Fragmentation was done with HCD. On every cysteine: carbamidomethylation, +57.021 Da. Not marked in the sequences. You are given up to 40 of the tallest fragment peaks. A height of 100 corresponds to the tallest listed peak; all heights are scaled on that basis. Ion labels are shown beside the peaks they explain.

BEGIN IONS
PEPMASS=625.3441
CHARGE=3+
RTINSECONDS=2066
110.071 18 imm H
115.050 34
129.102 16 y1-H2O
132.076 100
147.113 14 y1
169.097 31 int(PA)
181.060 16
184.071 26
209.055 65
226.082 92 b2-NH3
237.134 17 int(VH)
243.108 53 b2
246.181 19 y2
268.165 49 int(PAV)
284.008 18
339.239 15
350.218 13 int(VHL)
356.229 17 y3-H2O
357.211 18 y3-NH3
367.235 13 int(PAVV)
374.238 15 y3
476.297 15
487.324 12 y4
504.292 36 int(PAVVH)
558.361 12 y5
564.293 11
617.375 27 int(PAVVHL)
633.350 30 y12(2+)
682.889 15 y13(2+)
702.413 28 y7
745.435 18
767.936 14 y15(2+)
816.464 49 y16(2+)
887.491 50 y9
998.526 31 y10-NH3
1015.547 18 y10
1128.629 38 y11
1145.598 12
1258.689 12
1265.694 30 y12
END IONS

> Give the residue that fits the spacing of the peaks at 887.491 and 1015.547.
Measured gap 128.056 versus residue mass 128.059: a match to glutamine (Q).

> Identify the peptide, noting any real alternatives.
NQPAVVHLQGQGSAIQVK 0.99

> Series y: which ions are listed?
y1, y2, y3, y4, y5, y7, y9, y10, y11, y12, y13, y15 and y16.

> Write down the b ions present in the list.
b2.

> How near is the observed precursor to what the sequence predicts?
A theoretical m/z of 625.3463 puts the error at -3.5 ppm.

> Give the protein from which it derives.
Ectodysplasin-A (EDA, Q92838), residues 246 to 263.